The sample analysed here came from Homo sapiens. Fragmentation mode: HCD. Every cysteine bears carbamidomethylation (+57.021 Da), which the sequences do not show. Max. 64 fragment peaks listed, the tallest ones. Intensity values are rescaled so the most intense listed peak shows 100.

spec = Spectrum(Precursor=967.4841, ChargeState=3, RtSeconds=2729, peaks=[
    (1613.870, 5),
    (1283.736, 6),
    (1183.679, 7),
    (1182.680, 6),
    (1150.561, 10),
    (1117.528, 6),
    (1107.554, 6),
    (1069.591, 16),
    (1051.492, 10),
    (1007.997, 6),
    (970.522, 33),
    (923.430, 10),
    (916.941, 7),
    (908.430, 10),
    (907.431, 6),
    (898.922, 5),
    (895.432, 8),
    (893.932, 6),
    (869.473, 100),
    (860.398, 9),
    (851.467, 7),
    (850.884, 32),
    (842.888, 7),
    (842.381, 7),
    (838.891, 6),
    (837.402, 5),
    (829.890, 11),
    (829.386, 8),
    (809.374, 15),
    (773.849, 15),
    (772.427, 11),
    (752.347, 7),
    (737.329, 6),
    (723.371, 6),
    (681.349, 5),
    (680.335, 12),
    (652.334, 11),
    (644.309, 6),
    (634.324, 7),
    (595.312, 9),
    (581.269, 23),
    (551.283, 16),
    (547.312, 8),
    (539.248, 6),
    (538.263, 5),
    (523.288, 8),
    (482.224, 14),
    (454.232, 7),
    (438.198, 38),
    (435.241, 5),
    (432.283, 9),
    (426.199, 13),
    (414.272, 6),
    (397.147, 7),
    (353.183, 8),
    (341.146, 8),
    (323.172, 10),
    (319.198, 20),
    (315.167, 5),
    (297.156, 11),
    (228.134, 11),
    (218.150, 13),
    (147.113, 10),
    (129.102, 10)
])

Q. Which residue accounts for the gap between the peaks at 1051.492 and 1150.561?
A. Here the gap is 99.069, a match for valine (V) with its residue mass of 99.068.

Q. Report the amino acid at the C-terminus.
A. K, that is, lysine.

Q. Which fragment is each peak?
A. 147.11 = y1 +K | 218.15 = y2 +A | 319.20 = y3 +T | 432.28 = y4 +I | 547.31 = y5 +D | 772.43 = y7 +PQ | 869.47 = y8 +P | 435.24 = y8 2+ | 970.52 = y9 +T | 1069.59 = y10 +V | 1182.68 = y11 +L | 1283.74 = y12 +T | 228.13 = b2 +[Carbamyl]-AI | 315.17 = b3 +S | 581.27 = b5 +EH | 680.34 = b6 +V | 809.37 = b7 +E | 923.43 = b8 +N | 1051.49 = b10 +AG | 1150.56 = b11 +V | 644.31 = b12 2+ +H | 773.85 = b15 2+ +SGD | 129.10 = y1-H2O | 414.27 = y4-H2O | 851.47 = y8-H2O | 297.16 = b3-H2O | 426.20 = b4-H2O | 850.88 = b17-H2O 2+ | 907.43 = b18-H2O 2+ | 895.43 = a8 | 323.17 = PPQ internal | 341.15 = PQD internal | 397.15 = HSGD internal | 438.20 = PPQD internal | 454.23 = PQDI internal | 551.28 = PPQDI internal | 652.33 = PPQDIT internal | 1183.68 = y11 M+1

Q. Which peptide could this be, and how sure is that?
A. [Carbamyl]-AISEHVENAGVHSGDATLVTPPQDITAK
Est. probability: 99%

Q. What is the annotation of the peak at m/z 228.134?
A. It is b2 at m/z 228.134: the first 2 residues (AI), charge 1+.

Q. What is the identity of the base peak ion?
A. m/z 869.473 is labelled y8, which refers to the last 8 residues (PPQDITAK), charge 1+.